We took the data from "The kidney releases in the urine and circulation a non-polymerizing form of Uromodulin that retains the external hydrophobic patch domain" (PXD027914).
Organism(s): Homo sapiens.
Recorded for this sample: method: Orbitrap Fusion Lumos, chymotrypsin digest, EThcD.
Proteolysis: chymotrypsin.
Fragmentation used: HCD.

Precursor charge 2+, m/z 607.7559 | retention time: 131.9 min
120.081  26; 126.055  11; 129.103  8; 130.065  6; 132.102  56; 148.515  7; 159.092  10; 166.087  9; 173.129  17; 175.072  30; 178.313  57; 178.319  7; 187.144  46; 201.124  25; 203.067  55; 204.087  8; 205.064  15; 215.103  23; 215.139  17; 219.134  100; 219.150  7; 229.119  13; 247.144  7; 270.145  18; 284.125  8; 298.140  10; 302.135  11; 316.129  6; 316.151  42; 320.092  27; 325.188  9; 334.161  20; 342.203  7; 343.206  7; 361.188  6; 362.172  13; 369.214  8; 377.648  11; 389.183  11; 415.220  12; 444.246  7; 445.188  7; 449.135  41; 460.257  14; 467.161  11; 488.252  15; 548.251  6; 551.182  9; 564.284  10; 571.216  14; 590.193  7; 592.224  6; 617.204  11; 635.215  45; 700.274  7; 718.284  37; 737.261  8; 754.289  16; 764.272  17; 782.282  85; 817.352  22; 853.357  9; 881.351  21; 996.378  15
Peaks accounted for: 132.102 y1 +L, 219.134 y2 +S, 334.161 y3 +D, 205.064 b2 +M(+15.99)G, 320.092 b3 +D, 449.135 b4 +E, 635.215 b5 +W, 782.282 b6 +F, 881.351 b7 +V, 996.378 b8 +D, 201.124 y2-H2O, 316.151 y3-H2O, 415.220 y4-H2O, 571.216 b5-CH4SO, 617.204 b5-H2O, 718.284 b6-CH4SO, 764.272 b6-H2O, 817.352 b7-CH4SO, 754.289 a6, 853.357 a7, 175.072 internal-DS-CO, 203.067 internal-DS, 215.103 internal-VD, 219.150 internal-FV-CO, 247.144 internal-FV, 284.125 internal-VDS-H2O, 302.135 internal-VDS, 316.129 internal-EW, 362.172 internal-FVD, 548.251 internal-WFVD, 120.081 immonium F, 159.092 immonium W
Shortlist: {"M(+15.99)GDEWFVDSL": "firm"}
Molecular formula: C54H75N11O19S | Precursor error: +0.9 ppm | Intensity explained: 68% | Backbone bonds with an ion: 8 of 9 | Protein: Lysosomal protective protein (CTSA, P10619) | Position in protein: 406-415 | Residues whose order the peaks leave open: M1-G2